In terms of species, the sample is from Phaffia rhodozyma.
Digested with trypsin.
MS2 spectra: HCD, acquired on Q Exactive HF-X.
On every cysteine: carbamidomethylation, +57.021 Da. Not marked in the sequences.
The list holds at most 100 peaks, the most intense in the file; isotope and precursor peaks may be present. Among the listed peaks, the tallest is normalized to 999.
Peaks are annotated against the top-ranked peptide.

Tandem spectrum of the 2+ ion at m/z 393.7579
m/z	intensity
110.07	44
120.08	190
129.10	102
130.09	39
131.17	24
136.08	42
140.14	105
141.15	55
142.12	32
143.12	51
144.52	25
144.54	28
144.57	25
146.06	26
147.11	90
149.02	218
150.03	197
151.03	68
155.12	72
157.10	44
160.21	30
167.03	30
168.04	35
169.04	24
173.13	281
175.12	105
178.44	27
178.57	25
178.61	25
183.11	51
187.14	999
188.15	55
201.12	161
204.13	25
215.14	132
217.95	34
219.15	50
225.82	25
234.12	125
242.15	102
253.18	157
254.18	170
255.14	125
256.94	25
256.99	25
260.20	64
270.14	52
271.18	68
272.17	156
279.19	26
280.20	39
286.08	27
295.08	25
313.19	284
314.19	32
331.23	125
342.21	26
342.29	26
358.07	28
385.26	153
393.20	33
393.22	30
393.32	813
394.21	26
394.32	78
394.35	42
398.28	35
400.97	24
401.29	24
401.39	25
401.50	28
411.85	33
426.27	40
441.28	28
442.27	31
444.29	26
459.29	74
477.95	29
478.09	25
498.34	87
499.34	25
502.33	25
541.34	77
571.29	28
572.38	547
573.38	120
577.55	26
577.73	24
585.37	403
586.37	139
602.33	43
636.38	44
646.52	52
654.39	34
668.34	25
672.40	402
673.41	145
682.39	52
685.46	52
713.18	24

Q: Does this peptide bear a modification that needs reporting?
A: No, nothing to report.

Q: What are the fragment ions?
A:
mz,ion
147.11,y1 +K
260.20,y2 +I
331.23,y3 +A
459.29,y4 +Q
572.38,y5 +L
685.46,y6 +I
215.14,b2 +TI
129.10,y1-H2O
130.09,y1-NH3
441.28,y4-H2O
442.27,y4-NH3
187.14,a2
313.19,LQA internal
426.27,ILQA internal
188.15,a2 isotope
314.19,LQA internal isotope
573.38,y5 isotope

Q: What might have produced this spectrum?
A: TILQAIK
Conf.: almost certain, 99%

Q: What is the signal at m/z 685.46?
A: The signal at m/z 685.46 is annotated y6: the last 6 residues (ILQAIK), charge 1+.

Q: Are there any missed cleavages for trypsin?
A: Missed cleavages: none.